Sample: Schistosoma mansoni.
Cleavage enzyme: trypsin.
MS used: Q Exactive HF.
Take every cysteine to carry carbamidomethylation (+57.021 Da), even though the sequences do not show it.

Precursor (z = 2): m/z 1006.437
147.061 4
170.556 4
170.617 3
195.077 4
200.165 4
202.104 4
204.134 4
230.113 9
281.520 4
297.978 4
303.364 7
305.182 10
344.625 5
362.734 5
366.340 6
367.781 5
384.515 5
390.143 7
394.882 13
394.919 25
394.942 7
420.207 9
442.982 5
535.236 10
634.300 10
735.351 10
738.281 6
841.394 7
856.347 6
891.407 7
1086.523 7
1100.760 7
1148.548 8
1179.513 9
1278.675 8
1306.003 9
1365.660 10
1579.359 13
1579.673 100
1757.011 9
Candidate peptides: {"TQCNTDLCNGLTVDN(+0.98)TGK": "secure"}
Modifications: deamidation on N15; Calculated mass: 2010.8623 Da; Intensity explained: 18%; Cleavages seen: 8 of 17; Residues the ladder does not order: T1-Q2, N4-L11, G17-K18
Fragment assignments:
y2 204.13
b2 230.11
y3 305.18
b3 390.14
y4 420.21
y5 535.24
y6 634.30
y7 735.35